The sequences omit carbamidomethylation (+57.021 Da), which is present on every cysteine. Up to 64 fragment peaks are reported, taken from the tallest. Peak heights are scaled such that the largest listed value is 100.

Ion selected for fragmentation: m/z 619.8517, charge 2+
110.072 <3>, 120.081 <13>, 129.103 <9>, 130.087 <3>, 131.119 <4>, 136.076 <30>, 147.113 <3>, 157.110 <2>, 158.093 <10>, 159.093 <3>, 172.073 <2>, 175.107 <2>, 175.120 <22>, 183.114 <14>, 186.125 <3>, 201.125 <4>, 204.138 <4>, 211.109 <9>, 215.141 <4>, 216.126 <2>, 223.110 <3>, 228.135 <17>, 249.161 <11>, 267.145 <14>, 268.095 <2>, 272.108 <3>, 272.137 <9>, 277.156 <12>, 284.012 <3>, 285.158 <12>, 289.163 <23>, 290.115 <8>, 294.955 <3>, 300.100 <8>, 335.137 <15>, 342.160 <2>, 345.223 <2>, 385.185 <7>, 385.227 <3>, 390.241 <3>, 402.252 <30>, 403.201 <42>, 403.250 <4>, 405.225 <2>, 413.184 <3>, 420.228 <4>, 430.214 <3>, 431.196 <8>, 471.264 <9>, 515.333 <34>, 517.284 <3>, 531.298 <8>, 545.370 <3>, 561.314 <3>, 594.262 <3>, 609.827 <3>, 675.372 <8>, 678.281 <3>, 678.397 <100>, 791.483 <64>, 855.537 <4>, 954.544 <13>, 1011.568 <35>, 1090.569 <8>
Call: LNGYIYILGGR (very high, 99%)
PTMs: none
Formula: C58H91N15O15
Explained intensity: 68%
Order not fixed by the main ion series: L1-N2
Assigned peaks:
  136.076 Imm-Y
  157.110 y1-H2O
  158.093 y1-NH3
  172.073 internal NG
  175.120 y1
  211.109 b2-NH3
  228.135 b2
  249.161 internal YI-CO
  267.145 b3-H2O
  272.137 y3-NH3
  277.156 internal YI
  285.158 b3
  289.163 y3
  335.137 internal NGY
  390.241 internal IYI
  402.252 y4
  430.214 b4-H2O
  431.196 b4-NH3
  515.333 y5
  678.397 y6
  791.483 y7
  954.544 y8
  1011.568 y9

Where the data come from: Biological source: Homo sapiens. Fragmented using HCD.